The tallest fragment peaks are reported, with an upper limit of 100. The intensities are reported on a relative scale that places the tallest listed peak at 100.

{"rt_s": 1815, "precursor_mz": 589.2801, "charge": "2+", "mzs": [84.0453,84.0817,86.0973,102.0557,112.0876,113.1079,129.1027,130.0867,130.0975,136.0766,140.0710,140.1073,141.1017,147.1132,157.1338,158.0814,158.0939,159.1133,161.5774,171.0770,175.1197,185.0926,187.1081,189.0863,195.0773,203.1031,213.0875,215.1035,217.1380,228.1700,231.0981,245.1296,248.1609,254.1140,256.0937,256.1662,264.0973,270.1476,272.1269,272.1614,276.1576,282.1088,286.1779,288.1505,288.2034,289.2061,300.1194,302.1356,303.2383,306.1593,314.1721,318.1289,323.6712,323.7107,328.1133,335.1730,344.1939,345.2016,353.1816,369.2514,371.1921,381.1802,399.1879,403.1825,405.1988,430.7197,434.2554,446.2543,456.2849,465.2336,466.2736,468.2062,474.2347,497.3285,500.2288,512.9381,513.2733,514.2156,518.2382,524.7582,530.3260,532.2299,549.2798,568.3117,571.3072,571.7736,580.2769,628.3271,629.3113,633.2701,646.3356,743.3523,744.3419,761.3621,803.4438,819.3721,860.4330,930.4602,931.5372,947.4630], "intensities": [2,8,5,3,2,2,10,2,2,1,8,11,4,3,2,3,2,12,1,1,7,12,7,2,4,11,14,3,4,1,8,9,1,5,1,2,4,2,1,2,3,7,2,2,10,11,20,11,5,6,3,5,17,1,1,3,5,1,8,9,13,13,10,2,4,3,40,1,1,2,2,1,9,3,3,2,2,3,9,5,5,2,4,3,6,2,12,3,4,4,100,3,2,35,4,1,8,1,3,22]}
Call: ETSVDPDMRK
ID confidence: 0.99
Chemical formula: C47H80N14O19S
Calculated monoisotopic mass: 1176.5445 Da
Share of listed intensity explained: 62%
Backbone bonds with an ion: 8 of 9
Source protein: Sepiapterin reductase (SPR, P35270)
Species: Homo sapiens
Order not shown by the fragments: M8-R9
Fragment ions: y1+ = 147.1132; y3+ = 434.2554; y4+ = 549.2798; y5+ = 646.3356; y5++ = 323.6712; y6+ = 761.3621; y7+ = 860.4330; y7++ = 430.7197; y8+ = 947.4630; y8++ = 474.2347; y9++ = 524.7582; b2+ = 231.0981; b3+ = 318.1289; b5+ = 532.2299; y1-H2O+ = 129.1027; y1-NH3+ = 130.0867; y5-H2O+ = 628.3271; y5-NH3+ = 629.3113; y6-H2O+ = 743.3523; y6-NH3+ = 744.3419; y8-H2O++ = 465.2336; b2-H2O+ = 213.0875; b3-H2O+ = 300.1194; b4-H2O+ = 399.1879; b5-H2O+ = 514.2156; a1+ = 102.0557; a2+ = 203.1031; p-H2O++ = 580.2769; int(SV-CO) = 159.1133; int(TS-H2O) = 171.0770; int(SV) = 187.1081; int(TS) = 189.0863; int(VD) = 215.1035; int(MR) = 288.1505; int(SVD) = 302.1356; int(DPD) = 328.1133; int(TSVD) = 403.1825; int(PDMR) = 500.2288; imm. E-H2O = 84.0453; imm. K-NH3 = 84.0817; imm. R-NH3 = 112.0876

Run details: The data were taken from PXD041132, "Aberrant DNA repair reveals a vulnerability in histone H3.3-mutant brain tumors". The origin of the sample is Homo sapiens. Sample conditions: strain: U2OS; material: cells (histone gel bands from total extract). Digested with trypsin. These are HCD spectra acquired on Q Exactive HF.